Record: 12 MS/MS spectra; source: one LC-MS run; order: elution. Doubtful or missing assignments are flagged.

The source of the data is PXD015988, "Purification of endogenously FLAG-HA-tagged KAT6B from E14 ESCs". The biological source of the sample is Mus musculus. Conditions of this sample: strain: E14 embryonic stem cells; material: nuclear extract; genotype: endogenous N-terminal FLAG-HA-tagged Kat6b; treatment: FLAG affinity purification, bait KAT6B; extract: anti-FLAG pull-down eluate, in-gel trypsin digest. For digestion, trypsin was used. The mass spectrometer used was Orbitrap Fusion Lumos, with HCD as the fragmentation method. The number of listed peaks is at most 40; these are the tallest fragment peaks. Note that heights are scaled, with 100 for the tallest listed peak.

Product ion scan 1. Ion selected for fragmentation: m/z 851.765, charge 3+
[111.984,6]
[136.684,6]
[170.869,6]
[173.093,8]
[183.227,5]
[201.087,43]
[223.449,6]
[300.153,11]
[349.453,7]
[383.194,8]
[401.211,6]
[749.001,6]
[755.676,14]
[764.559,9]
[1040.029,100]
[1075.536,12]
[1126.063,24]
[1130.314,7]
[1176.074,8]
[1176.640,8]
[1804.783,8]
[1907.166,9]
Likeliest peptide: AEVTAPSTSSSATSSPEGPLPARPPR picked at isotope +3 0.60
Explained peaks:
[111.984,6] none
[136.684,6] none
[170.869,6] none
[173.093,8] a2
[183.227,5] none
[201.087,43] b2
[223.449,6] none
[300.153,11] b3
[349.453,7] none
[383.194,8] b4-H2O
[401.211,6] none
[749.001,6] none
[755.676,14] none
[764.559,9] none
[1040.029,100] y21++
[1075.536,12] y22++
[1126.063,24] y23++
[1130.314,7] none
[1176.074,8] none
[1176.640,8] none
[1804.783,8] none
[1907.166,9] none

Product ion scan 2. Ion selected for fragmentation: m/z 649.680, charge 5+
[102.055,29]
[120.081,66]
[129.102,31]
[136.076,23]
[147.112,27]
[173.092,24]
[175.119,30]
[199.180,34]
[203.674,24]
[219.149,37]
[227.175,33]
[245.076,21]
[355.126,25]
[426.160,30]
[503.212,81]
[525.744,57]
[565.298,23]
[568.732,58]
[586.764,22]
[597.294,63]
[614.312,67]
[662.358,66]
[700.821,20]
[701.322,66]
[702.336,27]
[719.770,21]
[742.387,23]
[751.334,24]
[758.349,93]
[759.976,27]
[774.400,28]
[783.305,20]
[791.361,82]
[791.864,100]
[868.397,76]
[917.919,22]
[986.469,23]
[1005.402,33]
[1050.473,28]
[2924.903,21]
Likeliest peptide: EEVFRLPHEEEEGPGAGDEMSC[Carbamidomethyl]GSSGASHR picked at isotope +1 0.90
Explained peaks:
[102.055,29] a1
[120.081,66] imm(F)
[129.102,31] none
[136.076,23] none
[147.112,27] none
[173.092,24] none
[175.119,30] y1
[199.180,34] none
[203.674,24] none
[219.149,37] none
[227.175,33] none
[245.076,21] int DE
[355.126,25] none
[426.160,30] none
[503.212,81] y10++
[525.744,57] none
[565.298,23] none
[568.732,58] y11++
[586.764,22] none
[597.294,63] none
[614.312,67] y6
[662.358,66] none
[700.821,20] none
[701.322,66] y7
[702.336,27] none
[719.770,21] none
[742.387,23] none
[751.334,24] none
[758.349,93] y8
[759.976,27] none
[774.400,28] b6
[783.305,20] y16++
[791.361,82] b13++
[791.864,100] b13++ isotope
[868.397,76] b15++
[917.919,22] none
[986.469,23] none
[1005.402,33] y10
[1050.473,28] none
[2924.903,21] none

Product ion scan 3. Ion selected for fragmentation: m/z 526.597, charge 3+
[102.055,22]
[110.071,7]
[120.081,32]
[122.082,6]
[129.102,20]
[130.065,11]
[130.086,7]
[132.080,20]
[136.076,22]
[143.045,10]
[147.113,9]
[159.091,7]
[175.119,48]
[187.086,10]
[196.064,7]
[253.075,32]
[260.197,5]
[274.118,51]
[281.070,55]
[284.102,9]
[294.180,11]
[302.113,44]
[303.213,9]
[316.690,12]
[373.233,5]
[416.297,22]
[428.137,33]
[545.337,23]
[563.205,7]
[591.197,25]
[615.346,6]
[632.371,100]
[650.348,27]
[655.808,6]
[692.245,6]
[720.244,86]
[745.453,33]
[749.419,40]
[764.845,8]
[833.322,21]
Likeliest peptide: C[Pyro-carbamidomethyl]HFYEILSEIKR 0.75
Explained peaks:
[102.055,22] imm(E)
[110.071,7] imm(H)
[120.081,32] imm(F)
[122.082,6] none
[129.102,20] none
[130.065,11] none
[130.086,7] none
[132.080,20] none
[136.076,22] imm(Y)
[143.045,10] none
[147.113,9] none
[159.091,7] none
[175.119,48] y1
[187.086,10] none
[196.064,7] none
[253.075,32] a2
[260.197,5] none
[274.118,51] none
[281.070,55] b2
[284.102,9] none
[294.180,11] none
[302.113,44] none
[303.213,9] y2
[316.690,12] y5++
[373.233,5] y6++
[416.297,22] y3
[428.137,33] b3
[545.337,23] y4
[563.205,7] a4
[591.197,25] b4
[615.346,6] y5-NH3
[632.371,100] y5
[650.348,27] none
[655.808,6] none
[692.245,6] a5
[720.244,86] b5
[745.453,33] y6
[749.419,40] none
[764.845,8] none
[833.322,21] b6

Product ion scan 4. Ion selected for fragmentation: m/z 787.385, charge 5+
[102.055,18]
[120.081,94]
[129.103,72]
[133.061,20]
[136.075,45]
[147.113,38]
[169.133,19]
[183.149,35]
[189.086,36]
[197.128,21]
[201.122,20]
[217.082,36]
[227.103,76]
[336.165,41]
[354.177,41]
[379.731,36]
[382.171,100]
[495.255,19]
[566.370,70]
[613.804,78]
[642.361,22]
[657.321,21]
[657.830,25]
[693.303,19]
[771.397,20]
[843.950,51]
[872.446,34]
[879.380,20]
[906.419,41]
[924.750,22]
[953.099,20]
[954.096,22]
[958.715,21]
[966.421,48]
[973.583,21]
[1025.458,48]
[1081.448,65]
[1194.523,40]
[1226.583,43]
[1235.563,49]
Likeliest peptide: VPLPHSILSESSDVC[Carbamidomethyl]LFTKDEFDSPEQTEGFYKK picked at isotope +3 0.60
Explained peaks:
[102.055,18] imm(E)
[120.081,94] imm(F)
[129.103,72] y1-H2O
[133.061,20] none
[136.075,45] imm(Y)
[147.113,38] y1
[169.133,19] a2
[183.149,35] none
[189.086,36] none
[197.128,21] b2
[201.122,20] none
[217.082,36] none
[227.103,76] none
[336.165,41] none
[354.177,41] none
[379.731,36] none
[382.171,100] none
[495.255,19] none
[566.370,70] none
[613.804,78] y10++
[642.361,22] y5
[657.321,21] y11++
[657.830,25] none
[693.303,19] none
[771.397,20] y6
[843.950,51] none
[872.446,34] y7
[879.380,20] none
[906.419,41] none
[924.750,22] none
[953.099,20] y24+++
[954.096,22] none
[958.715,21] none
[966.421,48] none
[973.583,21] none
[1025.458,48] none
[1081.448,65] none
[1194.523,40] none
[1226.583,43] none
[1235.563,49] none

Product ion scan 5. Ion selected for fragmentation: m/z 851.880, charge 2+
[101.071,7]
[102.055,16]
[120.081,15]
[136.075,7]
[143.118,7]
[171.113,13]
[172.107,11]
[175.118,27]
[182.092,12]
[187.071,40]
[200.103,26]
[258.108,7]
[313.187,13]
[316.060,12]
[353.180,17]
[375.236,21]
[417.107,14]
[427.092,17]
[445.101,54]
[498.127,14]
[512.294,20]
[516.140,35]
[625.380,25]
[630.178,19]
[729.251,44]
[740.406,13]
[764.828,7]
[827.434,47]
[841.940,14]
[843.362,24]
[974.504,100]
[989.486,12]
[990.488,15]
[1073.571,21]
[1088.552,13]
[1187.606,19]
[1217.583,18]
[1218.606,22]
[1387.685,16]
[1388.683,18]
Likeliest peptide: C[Pyro-carbamidomethyl]DGEANVFSDLHSLR 0.70
Explained peaks:
[101.071,7] none
[102.055,16] imm(E)
[120.081,15] imm(F)
[136.075,7] none
[143.118,7] none
[171.113,13] none
[172.107,11] none
[175.118,27] y1
[182.092,12] none
[187.071,40] int GE
[200.103,26] none
[258.108,7] int GEA
[313.187,13] none
[316.060,12] b3
[353.180,17] none
[375.236,21] y3
[417.107,14] a4
[427.092,17] b4-H2O
[445.101,54] b4
[498.127,14] b5-H2O
[512.294,20] y4
[516.140,35] b5
[625.380,25] y5
[630.178,19] b6
[729.251,44] b7
[740.406,13] y6
[764.828,7] b14++
[827.434,47] y7
[841.940,14] none
[843.362,24] prec-NH3++
[974.504,100] y8
[989.486,12] none
[990.488,15] none
[1073.571,21] y9
[1088.552,13] none
[1187.606,19] y10
[1217.583,18] none
[1218.606,22] none
[1387.685,16] y12
[1388.683,18] y12 isotope

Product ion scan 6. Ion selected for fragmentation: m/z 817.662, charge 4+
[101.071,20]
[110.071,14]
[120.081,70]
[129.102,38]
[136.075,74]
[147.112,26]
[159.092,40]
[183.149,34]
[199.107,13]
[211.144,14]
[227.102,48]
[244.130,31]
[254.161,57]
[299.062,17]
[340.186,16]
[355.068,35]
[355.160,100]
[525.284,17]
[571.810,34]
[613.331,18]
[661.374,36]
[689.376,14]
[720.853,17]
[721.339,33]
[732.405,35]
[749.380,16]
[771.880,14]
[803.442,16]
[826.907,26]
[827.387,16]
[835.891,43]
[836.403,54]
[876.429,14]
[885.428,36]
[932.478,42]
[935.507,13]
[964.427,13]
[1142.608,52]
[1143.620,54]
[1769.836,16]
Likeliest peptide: RPHNAIFVNFEDTEVPEQPLEAAVQTWK picked at isotope +2 0.75; else RPHNAIFVNFEDTEVPEQ[Deamidated]PLEAAVQTWK picked at isotope +1 0.15
Deamidation and a 13C precursor both add about 1 Da.
Explained peaks, assuming the first:
[101.071,20] imm(Q)
[110.071,14] imm(H)
[120.081,70] imm(F)
[129.102,38] y1-H2O
[136.075,74] none
[147.112,26] y1
[159.092,40] imm(W)
[183.149,34] int PL-CO
[199.107,13] int PE-CO
[211.144,14] int PL
[227.102,48] int PE
[244.130,31] b4-H2O++
[254.161,57] b2
[299.062,17] none
[340.186,16] int PLE
[355.068,35] none
[355.160,100] int PEQ
[525.284,17] b9++
[571.810,34] y10++
[613.331,18] none
[661.374,36] y5
[689.376,14] b6
[720.853,17] b12++
[721.339,33] none
[732.405,35] y6
[749.380,16] none
[771.880,14] none
[803.442,16] y7
[826.907,26] b14-H2O++
[827.387,16] b14-NH3++
[835.891,43] b14++
[836.403,54] none
[876.429,14] b15-H2O++
[885.428,36] b15++
[932.478,42] y8
[935.507,13] b8
[964.427,13] none
[1142.608,52] y10
[1143.620,54] y10 isotope
[1769.836,16] b15

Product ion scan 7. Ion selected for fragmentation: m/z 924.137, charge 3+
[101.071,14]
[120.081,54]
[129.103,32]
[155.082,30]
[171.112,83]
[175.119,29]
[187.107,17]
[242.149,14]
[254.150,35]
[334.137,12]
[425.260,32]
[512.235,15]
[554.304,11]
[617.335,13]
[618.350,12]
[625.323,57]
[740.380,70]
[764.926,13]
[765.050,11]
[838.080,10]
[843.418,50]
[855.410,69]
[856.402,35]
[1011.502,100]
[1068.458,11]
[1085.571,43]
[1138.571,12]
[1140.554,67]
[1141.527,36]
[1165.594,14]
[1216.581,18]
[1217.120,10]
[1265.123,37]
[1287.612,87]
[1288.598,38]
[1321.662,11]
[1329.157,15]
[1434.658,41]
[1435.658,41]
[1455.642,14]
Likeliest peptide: IGAPGVEEIKN[Deamidated]NLFFEGVDWEHIR 0.45; else IGAPGVEEIKNN[Deamidated]LFFEGVDWEHIR 0.25
The site of the modification is ambiguous.
Explained peaks, assuming the first:
[101.071,14] none
[120.081,54] imm(F)
[129.103,32] none
[155.082,30] int PG
[171.112,83] b2
[175.119,29] y1
[187.107,17] none
[242.149,14] b3
[254.150,35] int PGV
[334.137,12] int FEG
[425.260,32] y3
[512.235,15] int PGVEE
[554.304,11] y4
[617.335,13] none
[618.350,12] none
[625.323,57] int PGVEEI
[740.380,70] y5
[764.926,13] none
[765.050,11] none
[838.080,10] none
[843.418,50] none
[855.410,69] y6
[856.402,35] none
[1011.502,100] y8
[1068.458,11] none
[1085.571,43] none
[1138.571,12] y18++
[1140.554,67] y9
[1141.527,36] none
[1165.594,14] none
[1216.581,18] y20++
[1217.120,10] none
[1265.123,37] y21++
[1287.612,87] y10
[1288.598,38] none
[1321.662,11] none
[1329.157,15] y23++
[1434.658,41] y11
[1435.658,41] y11 isotope
[1455.642,14] none

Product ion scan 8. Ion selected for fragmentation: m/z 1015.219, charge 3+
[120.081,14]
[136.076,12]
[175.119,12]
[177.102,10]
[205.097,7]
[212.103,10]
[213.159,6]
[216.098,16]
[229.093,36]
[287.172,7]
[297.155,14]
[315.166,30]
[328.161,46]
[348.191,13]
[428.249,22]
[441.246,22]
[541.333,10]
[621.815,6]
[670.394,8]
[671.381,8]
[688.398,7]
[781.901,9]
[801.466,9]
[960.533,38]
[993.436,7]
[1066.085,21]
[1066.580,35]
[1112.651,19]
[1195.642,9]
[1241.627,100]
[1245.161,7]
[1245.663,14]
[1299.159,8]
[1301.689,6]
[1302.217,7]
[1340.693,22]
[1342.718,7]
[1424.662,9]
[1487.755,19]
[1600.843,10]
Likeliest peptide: NNVLIVC[Carbamidomethyl]VPNPPLDEKQPTLPATMLIR picked at isotope +1 0.90
Explained peaks:
[120.081,14] none
[136.076,12] none
[175.119,12] y1
[177.102,10] none
[205.097,7] none
[212.103,10] none
[213.159,6] none
[216.098,16] none
[229.093,36] b2
[287.172,7] none
[297.155,14] none
[315.166,30] none
[328.161,46] b3
[348.191,13] none
[428.249,22] none
[441.246,22] b4
[541.333,10] none
[621.815,6] none
[670.394,8] none
[671.381,8] none
[688.398,7] none
[781.901,9] none
[801.466,9] y7
[960.533,38] y17++
[993.436,7] none
[1066.085,21] y19++
[1066.580,35] y19++ isotope
[1112.651,19] y10
[1195.642,9] y21++
[1241.627,100] none
[1245.161,7] y22++
[1245.663,14] y22++ isotope
[1299.159,8] none
[1301.689,6] none
[1302.217,7] none
[1340.693,22] none
[1342.718,7] none
[1424.662,9] none
[1487.755,19] none
[1600.843,10] none

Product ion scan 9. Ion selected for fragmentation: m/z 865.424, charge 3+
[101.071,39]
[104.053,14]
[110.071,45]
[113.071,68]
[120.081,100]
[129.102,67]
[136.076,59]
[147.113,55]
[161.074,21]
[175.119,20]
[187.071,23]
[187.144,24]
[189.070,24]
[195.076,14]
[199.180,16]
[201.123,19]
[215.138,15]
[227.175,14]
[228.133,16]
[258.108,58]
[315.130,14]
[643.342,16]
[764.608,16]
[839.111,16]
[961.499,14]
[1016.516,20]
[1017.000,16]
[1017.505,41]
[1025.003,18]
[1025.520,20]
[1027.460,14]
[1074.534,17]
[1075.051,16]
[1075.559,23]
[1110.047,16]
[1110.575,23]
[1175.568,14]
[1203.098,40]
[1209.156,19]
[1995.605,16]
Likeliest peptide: GMGEAVQ[Deamidated]EFVDKEEKDAIEELVK 0.35
Explained peaks:
[101.071,39] none
[104.053,14] imm(M)
[110.071,45] none
[113.071,68] none
[120.081,100] imm(F)
[129.102,67] y1-H2O
[136.076,59] none
[147.113,55] y1
[161.074,21] a2
[175.119,20] none
[187.071,23] none
[187.144,24] none
[189.070,24] b2
[195.076,14] none
[199.180,16] none
[201.123,19] none
[215.138,15] none
[227.175,14] none
[228.133,16] none
[258.108,58] int GEA
[315.130,14] none
[643.342,16] none
[764.608,16] none
[839.111,16] none
[961.499,14] none
[1016.516,20] y17-H2O++
[1017.000,16] y17-NH3++
[1017.505,41] none
[1025.003,18] none
[1025.520,20] y17++
[1027.460,14] none
[1074.534,17] none
[1075.051,16] y18++
[1075.559,23] y18++ isotope
[1110.047,16] none
[1110.575,23] y19++
[1175.568,14] none
[1203.098,40] none
[1209.156,19] none
[1995.605,16] none

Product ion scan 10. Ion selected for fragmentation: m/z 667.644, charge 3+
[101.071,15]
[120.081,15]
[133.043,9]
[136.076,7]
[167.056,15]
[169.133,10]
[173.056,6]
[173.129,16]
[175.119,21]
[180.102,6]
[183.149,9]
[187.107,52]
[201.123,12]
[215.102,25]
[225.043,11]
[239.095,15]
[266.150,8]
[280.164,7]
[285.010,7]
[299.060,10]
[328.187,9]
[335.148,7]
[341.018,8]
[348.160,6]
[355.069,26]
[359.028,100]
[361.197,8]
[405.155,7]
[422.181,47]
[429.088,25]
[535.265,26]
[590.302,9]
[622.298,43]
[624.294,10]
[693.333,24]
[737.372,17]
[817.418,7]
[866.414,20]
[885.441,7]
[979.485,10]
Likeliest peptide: DVC[Carbamidomethyl]YGPESLIEFTQWR picked at isotope +1 0.90
Explained peaks:
[101.071,15] imm(Q)
[120.081,15] imm(F)
[133.043,9] imm(C(cam))
[136.076,7] imm(Y)
[167.056,15] none
[169.133,10] none
[173.056,6] none
[173.129,16] none
[175.119,21] y1
[180.102,6] none
[183.149,9] none
[187.107,52] a2
[201.123,12] none
[215.102,25] b2
[225.043,11] none
[239.095,15] none
[266.150,8] none
[280.164,7] none
[285.010,7] none
[299.060,10] none
[328.187,9] none
[335.148,7] none
[341.018,8] none
[348.160,6] none
[355.069,26] none
[359.028,100] none
[361.197,8] y2
[405.155,7] none
[422.181,47] none
[429.088,25] none
[535.265,26] none
[590.302,9] y4
[622.298,43] none
[624.294,10] none
[693.333,24] none
[737.372,17] y5
[817.418,7] none
[866.414,20] y6
[885.441,7] none
[979.485,10] none

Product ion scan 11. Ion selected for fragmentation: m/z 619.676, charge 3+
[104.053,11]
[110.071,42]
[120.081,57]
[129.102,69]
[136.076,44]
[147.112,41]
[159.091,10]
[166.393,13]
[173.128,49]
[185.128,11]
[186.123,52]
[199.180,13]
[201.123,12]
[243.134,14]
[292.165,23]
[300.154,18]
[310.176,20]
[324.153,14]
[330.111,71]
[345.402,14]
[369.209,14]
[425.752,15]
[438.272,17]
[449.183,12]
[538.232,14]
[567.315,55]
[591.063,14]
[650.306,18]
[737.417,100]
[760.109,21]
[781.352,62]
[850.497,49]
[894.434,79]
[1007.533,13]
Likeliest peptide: no peptide assigned

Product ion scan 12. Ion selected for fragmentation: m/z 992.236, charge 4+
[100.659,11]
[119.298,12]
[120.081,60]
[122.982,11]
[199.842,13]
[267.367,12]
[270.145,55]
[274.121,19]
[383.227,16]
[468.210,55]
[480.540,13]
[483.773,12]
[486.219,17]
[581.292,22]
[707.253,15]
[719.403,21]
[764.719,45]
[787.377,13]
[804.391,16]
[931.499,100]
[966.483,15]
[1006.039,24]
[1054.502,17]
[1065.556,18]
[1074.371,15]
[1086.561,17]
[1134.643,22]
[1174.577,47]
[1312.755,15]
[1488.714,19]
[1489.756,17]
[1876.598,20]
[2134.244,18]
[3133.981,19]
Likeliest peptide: C[Carbamidomethyl]LIDQELLSMANFEEYFPLDSDTVSTVKPGAVFTK picked at isotope +1 0.55
Explained peaks:
[100.659,11] none
[119.298,12] none
[120.081,60] imm(F)
[122.982,11] none
[199.842,13] none
[267.367,12] none
[270.145,55] none
[274.121,19] b2
[383.227,16] none
[468.210,55] none
[480.540,13] none
[483.773,12] none
[486.219,17] int IDQE
[581.292,22] none
[707.253,15] none
[719.403,21] y7
[764.719,45] none
[787.377,13] none
[804.391,16] none
[931.499,100] y18++
[966.483,15] none
[1006.039,24] none
[1054.502,17] none
[1065.556,18] none
[1074.371,15] none
[1086.561,17] y20++
[1134.643,22] y11
[1174.577,47] none
[1312.755,15] none
[1488.714,19] none
[1489.756,17] none
[1876.598,20] none
[2134.244,18] none
[3133.981,19] none